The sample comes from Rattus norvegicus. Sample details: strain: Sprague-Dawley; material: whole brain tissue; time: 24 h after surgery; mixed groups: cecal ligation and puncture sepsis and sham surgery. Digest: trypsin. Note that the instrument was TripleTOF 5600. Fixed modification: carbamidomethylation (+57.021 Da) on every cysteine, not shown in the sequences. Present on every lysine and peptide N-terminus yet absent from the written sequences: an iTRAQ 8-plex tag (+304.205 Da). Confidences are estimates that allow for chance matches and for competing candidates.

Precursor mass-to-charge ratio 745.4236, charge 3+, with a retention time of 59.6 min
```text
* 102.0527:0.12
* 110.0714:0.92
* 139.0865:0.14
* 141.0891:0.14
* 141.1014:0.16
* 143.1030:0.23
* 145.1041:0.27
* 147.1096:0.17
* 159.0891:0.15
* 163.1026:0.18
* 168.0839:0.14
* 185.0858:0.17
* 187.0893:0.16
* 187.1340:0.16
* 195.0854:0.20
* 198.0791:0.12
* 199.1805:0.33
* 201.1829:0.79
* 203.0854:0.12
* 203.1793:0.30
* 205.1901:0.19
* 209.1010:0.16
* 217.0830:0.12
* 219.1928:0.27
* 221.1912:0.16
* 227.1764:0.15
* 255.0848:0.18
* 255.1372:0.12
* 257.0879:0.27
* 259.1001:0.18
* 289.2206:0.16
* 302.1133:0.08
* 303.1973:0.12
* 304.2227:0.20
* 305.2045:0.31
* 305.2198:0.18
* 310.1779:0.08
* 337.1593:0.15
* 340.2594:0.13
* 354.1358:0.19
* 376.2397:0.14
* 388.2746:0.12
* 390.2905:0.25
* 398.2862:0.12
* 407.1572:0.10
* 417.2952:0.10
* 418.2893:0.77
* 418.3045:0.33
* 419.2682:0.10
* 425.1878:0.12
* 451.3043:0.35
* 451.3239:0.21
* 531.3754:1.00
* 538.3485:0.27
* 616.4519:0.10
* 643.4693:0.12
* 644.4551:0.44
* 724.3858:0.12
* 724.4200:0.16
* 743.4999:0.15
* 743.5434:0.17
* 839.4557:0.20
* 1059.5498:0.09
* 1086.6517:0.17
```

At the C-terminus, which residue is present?
K = lysine.

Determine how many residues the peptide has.
A total of 14 residues.

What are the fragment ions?
451.3239,y1
538.3485,y2
724.4200,y3
839.4557,y4
418.2893,b1
531.3754,b2
644.4551,b3
743.5434,b4
1086.6517,b7
1059.5498,y6-H2O
390.2905,a1
616.4519,a3
354.1358,internal HTD
110.0714,H immonium
159.0891,W immonium

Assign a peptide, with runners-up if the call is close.
ILLVIDDAHTDWSK - high

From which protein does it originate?
Synapsin-3 (Syn3, O70441), residues 93 to 106.

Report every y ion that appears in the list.
y1, y2, y3 and y4.

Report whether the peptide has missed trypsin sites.
There are none.